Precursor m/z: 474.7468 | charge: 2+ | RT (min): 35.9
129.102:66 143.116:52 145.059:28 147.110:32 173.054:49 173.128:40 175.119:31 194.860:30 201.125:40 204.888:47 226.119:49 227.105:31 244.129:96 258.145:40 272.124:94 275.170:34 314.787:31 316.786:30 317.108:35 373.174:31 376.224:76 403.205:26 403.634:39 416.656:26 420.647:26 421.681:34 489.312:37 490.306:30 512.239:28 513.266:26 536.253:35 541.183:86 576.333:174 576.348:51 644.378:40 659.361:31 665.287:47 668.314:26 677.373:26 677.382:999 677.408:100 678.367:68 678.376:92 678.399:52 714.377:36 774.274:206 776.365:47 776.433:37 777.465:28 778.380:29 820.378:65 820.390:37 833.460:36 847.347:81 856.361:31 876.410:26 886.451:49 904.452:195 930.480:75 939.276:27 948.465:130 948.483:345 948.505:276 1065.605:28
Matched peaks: y1-H2O (129.102) | a2 (145.059) | b2 (173.054) | a3 (244.129) | y2-NH3 (258.145) | b3 (272.124) | y2 (275.170) | b4 (373.174) | y3 (376.224) | y4 (489.312) | y5 (576.333) | y6-H2O (659.361) | y6 (677.382) | y8 (833.460)
Leading candidate: N[+0.9840]GVTSLTQK (0.90)
Mods: deamidation on N1
Monoisotopic mass: 947.4924 Da
Precursor mass error: -14.0 ppm
Matched intensity: 37%
Cleavages seen: 7 of 8
Neutral mass: 947.479 Da
Order taken from the database: Q8-K9

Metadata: Organisms in this study: Pan troglodytes and Pongo pygmaeus. Sample details: material: sperm cells. The proteins underwent trypsin digestion. Mass spectrometer used: Orbitrap Fusion.